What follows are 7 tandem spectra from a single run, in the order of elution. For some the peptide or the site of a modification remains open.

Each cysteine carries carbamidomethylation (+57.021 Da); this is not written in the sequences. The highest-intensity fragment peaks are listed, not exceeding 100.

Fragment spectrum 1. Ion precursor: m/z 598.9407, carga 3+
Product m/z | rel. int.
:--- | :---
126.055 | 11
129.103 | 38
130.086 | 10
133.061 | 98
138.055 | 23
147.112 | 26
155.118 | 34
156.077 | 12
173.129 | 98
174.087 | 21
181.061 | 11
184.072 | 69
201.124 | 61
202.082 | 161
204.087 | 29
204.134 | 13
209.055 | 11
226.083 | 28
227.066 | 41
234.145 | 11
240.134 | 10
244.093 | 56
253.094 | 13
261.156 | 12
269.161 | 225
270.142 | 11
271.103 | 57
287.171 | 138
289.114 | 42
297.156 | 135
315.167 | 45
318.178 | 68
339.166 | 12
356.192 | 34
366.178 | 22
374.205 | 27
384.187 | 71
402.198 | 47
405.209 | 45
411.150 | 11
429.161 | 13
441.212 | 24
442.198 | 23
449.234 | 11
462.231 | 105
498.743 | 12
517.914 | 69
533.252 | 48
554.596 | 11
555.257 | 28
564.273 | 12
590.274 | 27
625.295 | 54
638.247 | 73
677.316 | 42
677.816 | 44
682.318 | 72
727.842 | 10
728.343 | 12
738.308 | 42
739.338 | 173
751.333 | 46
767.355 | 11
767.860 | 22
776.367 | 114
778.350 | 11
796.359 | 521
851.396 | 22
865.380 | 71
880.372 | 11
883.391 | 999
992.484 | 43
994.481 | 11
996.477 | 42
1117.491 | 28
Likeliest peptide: DQPTHVEHICESQSK (fairly high, 90%)
Modified residues: only the fixed ones
Matched intensity: 14%
Bonds covered: 9 of 14
Observed mass: 1793.800 Da
What each peak is:
776.37 y13(2+)
517.91 y13(3+)
244.09 b2
677.82 y11(2+)+i
738.31 y6
677.32 y11(2+)
227.07 b2-17
129.10 y1-18
226.08 b2-18
1117.49 y9
147.11 y1
442.20 b4
767.86 y13-17(2+)
851.40 y7
728.34 y12(2+)+i
767.36 y13-18(2+)
449.23 y4
234.15 y2
130.09 y1-17
727.84 y12(2+)

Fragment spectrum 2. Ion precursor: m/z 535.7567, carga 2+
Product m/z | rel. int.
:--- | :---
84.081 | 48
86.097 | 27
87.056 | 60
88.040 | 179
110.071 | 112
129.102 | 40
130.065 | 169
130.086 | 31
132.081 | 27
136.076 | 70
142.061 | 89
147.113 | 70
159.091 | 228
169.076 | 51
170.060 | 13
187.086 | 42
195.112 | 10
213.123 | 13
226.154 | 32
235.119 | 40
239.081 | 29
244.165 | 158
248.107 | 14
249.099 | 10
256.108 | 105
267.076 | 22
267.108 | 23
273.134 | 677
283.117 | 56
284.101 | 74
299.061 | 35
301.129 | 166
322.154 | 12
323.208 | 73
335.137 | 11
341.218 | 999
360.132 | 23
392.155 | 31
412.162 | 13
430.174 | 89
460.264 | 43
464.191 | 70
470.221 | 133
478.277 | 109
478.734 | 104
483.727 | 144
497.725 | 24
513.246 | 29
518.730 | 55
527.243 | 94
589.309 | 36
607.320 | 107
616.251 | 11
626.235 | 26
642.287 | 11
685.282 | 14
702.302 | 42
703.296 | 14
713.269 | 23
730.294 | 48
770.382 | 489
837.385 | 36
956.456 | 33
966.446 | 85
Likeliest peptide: NWYEHPPK (high, 99%)
Modified residues: none
Matched intensity: 77%
Bonds covered: 7 of 7
Observed mass: 1069.499 Da
What each peak is:
341.22 y3
273.13 a2
770.38 y6
159.09 imm W
301.13 b2
244.17 y2
470.22 y7-17(2+)
110.07 imm H
478.28 y4
607.32 y5
478.73 y7(2+)
527.24 precursor-17(2+)
430.17 internal YEH
284.10 b2-17
323.21 y3-18
147.11 y1
464.19 b3
136.08 imm Y
87.06 a1
283.12 b2-18
730.29 b5
84.08 imm K-17
460.26 y4-18
702.30 a5
129.10 y1-18
235.12 internal HP
589.31 y5-18
956.46 y7
226.15 y2-18
130.09 y1-17
267.11 internal EH
713.27 b5-17
412.16 internal YEH-18
616.25 internal WYEH
249.10 internal EH-18
195.11 internal PP

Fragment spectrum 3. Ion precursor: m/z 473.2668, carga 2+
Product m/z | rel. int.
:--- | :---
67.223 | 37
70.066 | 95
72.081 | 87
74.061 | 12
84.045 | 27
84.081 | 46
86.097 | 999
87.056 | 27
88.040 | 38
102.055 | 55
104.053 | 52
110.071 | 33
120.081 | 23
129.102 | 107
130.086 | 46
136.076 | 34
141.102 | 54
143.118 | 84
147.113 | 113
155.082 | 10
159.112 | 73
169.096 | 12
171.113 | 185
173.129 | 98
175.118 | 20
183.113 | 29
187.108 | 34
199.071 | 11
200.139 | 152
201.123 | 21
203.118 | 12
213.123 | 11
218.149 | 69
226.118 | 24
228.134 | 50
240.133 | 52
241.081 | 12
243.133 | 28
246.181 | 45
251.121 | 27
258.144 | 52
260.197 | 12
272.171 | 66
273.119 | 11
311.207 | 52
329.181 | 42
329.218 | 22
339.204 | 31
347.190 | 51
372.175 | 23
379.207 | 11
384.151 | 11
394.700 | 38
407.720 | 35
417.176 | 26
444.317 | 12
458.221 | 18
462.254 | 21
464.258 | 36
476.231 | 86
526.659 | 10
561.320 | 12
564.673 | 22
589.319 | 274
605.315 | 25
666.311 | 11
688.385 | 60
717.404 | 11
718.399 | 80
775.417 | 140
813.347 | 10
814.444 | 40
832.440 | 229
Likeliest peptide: KDIEEALK (low, 60%) or NIIETEVK (very low, 5%)
Observed mass: 944.519 Da
What each peak is (best match):
86.10 imm L/I
589.32 y5
147.11 y1
129.10 y1-18
102.06 imm E
130.09 y1-17
84.08 imm K-17
88.04 imm D
464.26 precursor-18(2+)
339.20 b3-18
84.05 imm E-18
226.12 b2-18
372.18 internal IEE
329.22 a3
260.20 y2

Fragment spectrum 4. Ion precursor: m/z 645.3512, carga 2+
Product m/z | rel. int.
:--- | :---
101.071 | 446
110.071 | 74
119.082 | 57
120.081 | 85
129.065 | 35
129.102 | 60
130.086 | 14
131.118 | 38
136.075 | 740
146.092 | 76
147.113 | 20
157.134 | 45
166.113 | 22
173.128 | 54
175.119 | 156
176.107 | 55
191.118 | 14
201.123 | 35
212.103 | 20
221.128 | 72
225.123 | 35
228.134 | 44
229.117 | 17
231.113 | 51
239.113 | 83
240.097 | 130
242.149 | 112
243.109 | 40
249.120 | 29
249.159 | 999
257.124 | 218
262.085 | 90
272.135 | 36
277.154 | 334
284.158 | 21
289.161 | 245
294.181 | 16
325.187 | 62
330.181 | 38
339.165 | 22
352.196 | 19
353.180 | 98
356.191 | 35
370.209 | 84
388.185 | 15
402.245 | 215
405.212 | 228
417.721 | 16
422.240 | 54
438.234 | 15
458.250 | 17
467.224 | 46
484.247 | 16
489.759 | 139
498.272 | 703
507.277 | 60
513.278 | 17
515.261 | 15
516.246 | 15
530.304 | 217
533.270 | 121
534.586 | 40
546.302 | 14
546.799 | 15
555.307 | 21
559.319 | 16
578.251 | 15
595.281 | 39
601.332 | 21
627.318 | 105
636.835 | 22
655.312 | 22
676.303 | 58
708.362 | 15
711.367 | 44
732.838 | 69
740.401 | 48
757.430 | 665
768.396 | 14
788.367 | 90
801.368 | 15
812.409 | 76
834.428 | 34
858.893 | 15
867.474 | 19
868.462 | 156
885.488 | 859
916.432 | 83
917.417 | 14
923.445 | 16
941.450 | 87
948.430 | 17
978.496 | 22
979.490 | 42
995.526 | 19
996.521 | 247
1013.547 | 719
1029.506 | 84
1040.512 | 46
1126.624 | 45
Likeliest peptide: YLQQINQLNR (high, 99%)
Modified residues: none
Matched intensity: 67%
Bonds covered: 8 of 9
Observed mass: 1288.688 Da
What each peak is:
249.16 a2
885.49 y7
136.08 imm Y
1013.55 y8
757.43 y6
101.07 imm Q
277.15 b2
996.52 y8-17
289.16 y2
405.21 b3
257.12 internal QQ
530.30 y4
402.25 y3
175.12 y1
868.46 y7-17
533.27 b4
242.15 internal LQ
627.32 y5-17
370.21 internal LQQ
507.28 y8(2+)
740.40 y6-17
1126.62 y9
228.13 internal IN
243.11 internal NQ
272.14 y2-17
356.19 internal QIN
636.84 precursor-17(2+)
555.31 y9-17(2+)
513.28 y4-17
484.25 internal QQIN
515.26 b4-18
516.25 b4-17
388.19 b3-17

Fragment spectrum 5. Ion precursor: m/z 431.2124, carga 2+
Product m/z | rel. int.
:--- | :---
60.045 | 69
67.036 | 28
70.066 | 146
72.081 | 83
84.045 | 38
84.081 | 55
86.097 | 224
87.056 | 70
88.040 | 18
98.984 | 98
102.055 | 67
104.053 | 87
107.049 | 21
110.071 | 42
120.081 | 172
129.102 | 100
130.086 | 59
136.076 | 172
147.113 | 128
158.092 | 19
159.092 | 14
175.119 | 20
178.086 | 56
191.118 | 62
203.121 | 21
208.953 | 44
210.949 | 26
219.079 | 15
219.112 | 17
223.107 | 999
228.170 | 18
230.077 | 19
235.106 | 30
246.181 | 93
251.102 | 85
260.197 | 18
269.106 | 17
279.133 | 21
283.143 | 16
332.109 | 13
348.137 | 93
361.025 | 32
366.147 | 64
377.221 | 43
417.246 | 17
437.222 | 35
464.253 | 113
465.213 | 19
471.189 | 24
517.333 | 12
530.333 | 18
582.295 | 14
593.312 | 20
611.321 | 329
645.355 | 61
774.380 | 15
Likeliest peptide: SYFSMVK (high, 99%)
Modified residues: none
Matched intensity: 68%
Bonds covered: 6 of 6
Observed mass: 860.410 Da
What each peak is:
223.11 a2
611.32 y5
136.08 imm Y
120.08 imm F
147.11 y1
464.25 y4
129.10 y1-18
246.18 y2
348.14 internal FSM-18
104.05 imm M
251.10 b2
72.08 imm V
60.05 a1
366.15 internal FSM
130.09 y1-17
84.08 imm K-17
377.22 y3
235.11 internal FS
593.31 y5-18
465.21 internal FSMV
228.17 y2-18
219.08 internal SM
774.38 y6

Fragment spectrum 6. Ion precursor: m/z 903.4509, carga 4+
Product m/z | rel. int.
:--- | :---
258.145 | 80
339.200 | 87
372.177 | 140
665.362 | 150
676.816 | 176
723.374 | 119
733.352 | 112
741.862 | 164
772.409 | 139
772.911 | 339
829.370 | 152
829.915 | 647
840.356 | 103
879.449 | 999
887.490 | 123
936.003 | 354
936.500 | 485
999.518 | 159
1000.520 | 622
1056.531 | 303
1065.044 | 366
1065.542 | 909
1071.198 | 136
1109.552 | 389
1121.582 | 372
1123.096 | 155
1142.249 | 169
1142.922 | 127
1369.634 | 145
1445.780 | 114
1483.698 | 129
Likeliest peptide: GEVDSQGRPENSLLEEIVDVDLSTRPAPVMTEK (fairly high, 90%)
Modified residues: none
Matched intensity: 77%
Bonds covered: 10 of 32
Observed mass: 3609.774 Da
What each peak is:
879.45 y16(2+)
1065.54 y19(2+)+i
829.92 y15(2+)
1000.52 y18(2+)
936.50 y17(2+)+i
1121.58 y20(2+)
1065.04 y19(2+)
936.00 y17(2+)
1056.53 y19-17(2+)
676.82 b13-17(2+)
1142.25 y31(3+)
741.86 b14(2+)
829.37 b8
665.36 y12(2+)
1369.63 b13
372.18 internal LEE
772.41 y14(2+)
733.35 b14-17(2+)
258.15 a3

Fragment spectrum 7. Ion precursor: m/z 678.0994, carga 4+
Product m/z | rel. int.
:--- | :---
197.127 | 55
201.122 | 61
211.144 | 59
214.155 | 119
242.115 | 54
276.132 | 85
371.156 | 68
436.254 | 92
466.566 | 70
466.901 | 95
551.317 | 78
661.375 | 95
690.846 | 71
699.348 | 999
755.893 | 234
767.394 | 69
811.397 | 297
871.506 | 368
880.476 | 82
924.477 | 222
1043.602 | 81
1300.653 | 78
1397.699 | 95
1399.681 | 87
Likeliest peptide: DNQKPLDLFQIPGSEFLTDKFEK (fairly high, 90%)
Modified residues: none
Matched intensity: 73%
Bonds covered: 8 of 22
Observed mass: 2708.368 Da
What each peak is:
699.35 y12(2+)
811.40 b7
755.89 y13(2+)
924.48 b8
466.90 y12(3+)+i
1397.70 y12
276.13 internal FQ
880.48 y7
551.32 y4
1300.65 y11
690.85 y12-17(2+)
466.57 y12(3+)
767.39 y6
371.16 internal PGSE
211.14 internal PL
242.12 internal PGS

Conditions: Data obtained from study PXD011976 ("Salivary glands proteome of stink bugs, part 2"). The sample was prepared from Nezara viridula. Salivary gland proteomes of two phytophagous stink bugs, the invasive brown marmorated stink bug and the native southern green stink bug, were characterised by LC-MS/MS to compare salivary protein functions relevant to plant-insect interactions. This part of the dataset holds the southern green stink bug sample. Sample conditions: material: salivary glands; sex and stage: mature female; extract: soluble protein extract, trypsin digest. The digest was prepared with trypsin. Instrument for these spectra: Q Exactive Plus.